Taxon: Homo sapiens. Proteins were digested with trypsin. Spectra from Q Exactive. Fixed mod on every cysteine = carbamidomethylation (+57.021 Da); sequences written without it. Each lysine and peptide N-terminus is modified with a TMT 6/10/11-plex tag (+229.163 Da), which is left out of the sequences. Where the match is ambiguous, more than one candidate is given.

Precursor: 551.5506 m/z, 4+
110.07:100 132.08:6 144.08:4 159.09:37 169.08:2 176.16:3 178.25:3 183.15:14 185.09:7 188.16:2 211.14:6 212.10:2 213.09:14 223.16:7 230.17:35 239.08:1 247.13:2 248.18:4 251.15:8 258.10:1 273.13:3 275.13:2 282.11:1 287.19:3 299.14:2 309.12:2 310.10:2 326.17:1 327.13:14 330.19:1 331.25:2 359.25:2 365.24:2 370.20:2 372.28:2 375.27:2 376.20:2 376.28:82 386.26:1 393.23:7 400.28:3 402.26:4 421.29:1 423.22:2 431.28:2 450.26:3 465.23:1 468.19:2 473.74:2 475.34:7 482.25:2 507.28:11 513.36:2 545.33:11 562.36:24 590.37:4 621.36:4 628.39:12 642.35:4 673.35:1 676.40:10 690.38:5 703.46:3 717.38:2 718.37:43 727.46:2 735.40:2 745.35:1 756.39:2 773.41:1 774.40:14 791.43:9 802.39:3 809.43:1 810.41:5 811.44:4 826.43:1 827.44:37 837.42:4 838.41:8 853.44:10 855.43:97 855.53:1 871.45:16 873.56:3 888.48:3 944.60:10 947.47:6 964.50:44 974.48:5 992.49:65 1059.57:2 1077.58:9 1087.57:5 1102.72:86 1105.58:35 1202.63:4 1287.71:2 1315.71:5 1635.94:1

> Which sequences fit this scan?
{"YGGPNHHLPLPDNWK": "99%"}

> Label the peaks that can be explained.
376.28 y1 | 562.36 y2 | 676.40 y3 | 791.43 y4 | 888.48 y5 | 393.23 b1 | 450.26 b2 | 507.28 b3 | 718.37 b5 | 855.43 b6 | 992.49 b7 | 1105.58 b8 | 1202.63 b9 | 1315.71 b10 | 359.25 y1-NH3 | 545.33 y2-NH3 | 330.19 y3-NH3^2+ | 773.41 y4-H2O | 774.40 y4-NH3 | 871.45 y5-NH3 | 837.42 b6-H2O | 838.41 b6-NH3 | 974.48 b7-H2O | 1087.57 b8-H2O | 365.24 a1 | 690.38 a5 | 827.44 a6 | 964.50 a7 | 1077.58 a8 | 1287.71 a10 | 183.15 LP-CO internal | 185.09 PD-CO internal | 211.14 LP internal | 212.10 PN internal | 213.09 PD internal | 223.16 HL-CO internal | 247.13 HH-CO internal | 251.15 HL internal | 275.13 HH internal | 326.17 LPD internal | 327.13 PDN internal | 423.22 PLPD internal | 110.07 imm H | 159.09 imm W | 230.17 cleaved tag

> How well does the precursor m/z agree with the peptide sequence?
We calculate m/z 551.5508, so the error is -0.3 ppm.

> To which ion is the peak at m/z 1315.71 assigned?
The ion b10 gives the peak at m/z 1315.71; it corresponds to the first 10 residues (YGGPNHHLPL), charge 1+.

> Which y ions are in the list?
y1, y2, y3, y4 and y5.

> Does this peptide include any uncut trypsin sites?
No missed sites.